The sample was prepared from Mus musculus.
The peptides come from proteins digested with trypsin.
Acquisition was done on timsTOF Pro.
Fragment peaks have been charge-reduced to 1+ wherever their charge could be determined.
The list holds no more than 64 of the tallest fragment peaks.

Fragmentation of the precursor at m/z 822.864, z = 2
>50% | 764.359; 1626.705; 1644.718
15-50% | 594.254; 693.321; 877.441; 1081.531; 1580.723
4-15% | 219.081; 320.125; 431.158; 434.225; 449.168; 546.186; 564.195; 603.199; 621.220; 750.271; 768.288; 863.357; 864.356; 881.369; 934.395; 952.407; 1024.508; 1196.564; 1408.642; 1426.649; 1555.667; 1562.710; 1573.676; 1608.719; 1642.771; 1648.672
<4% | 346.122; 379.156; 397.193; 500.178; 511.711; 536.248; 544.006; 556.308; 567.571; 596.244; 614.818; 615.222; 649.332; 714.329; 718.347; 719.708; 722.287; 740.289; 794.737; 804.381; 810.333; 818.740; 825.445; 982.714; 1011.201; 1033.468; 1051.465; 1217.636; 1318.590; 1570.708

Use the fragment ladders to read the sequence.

Given a precursor m/z of 822.864 and a charge of 2+, the neutral mass equals 1643.713 Da.

Reading the y ions from the C-terminus, with water plus a proton (19.018) as the start:
y ion 434.225: +415.207 = a gap that this step does not resolve
y ion 594.254: +160.029 = C(+57.02)
y ion 693.321: +99.067 = V
y ion 764.359: +71.038 = A
y ion 877.441: +113.082 = L/I
y ion 1024.508: +147.067 = F
y ion 1081.531: +57.023 = G
y ion 1196.564: +115.033 = D
y ion 1426.649: +230.085 = a gap consistent with E + T
y ion 1573.676: +147.027 = M(+15.99)
Subtract the last y ion from the whole peptide (MH+): 71.04 = A

b ladder, starting at 1.007 for a proton, read from the N-terminus:
b2 219.081: +218.074 = a gap consistent with A + M(+15.99), or M + S
b3 320.125: +101.044 = T
b4 449.168: +129.043 = E
b5 564.195: +115.027 = D
b6 621.220: +57.025 = G
b7 768.288: +147.068 = F
b8 881.369: +113.081 = L/I
b9 952.407: +71.038 = A
b10 1051.465: +99.058 = V

These singly charged ions give only part of the sequence: AM(ox)TEDGFLAVC(cam)(415.207 Da). L = Leu or Ile.

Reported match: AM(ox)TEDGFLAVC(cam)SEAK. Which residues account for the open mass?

- SEAK: calculated 415.207, observed 415.207
Calculated mass 1643.717 Da; observed 1643.713 Da.

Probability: 0.99
Fragment ions: 434.225 (y4+); 594.254 (y5+); 693.321 (y6+); 764.359 (y7+); 877.441 (y8+); 1024.508 (y9+); 1081.531 (y10+); 1196.564 (y11+); 1426.649 (y13+); 1573.676 (y14+); 219.081 (b2+); 320.125 (b3+); 449.168 (b4+); 564.195 (b5+); 621.220 (b6+); 768.288 (b7+); 881.369 (b8+); 952.407 (b9+); 1051.465 (b10+); 1408.642 (y13-H2O+); 1555.667 (y14-H2O+); 431.158 (b4-H2O+); 546.186 (b5-H2O+); 603.199 (b6-H2O+); 750.271 (b7-H2O+); 863.357 (b8-H2O+); 934.395 (b9-H2O+); 1033.468 (b10-H2O+); 740.289 (a7+); 1644.718 (precursor+); 346.122 (int(TED))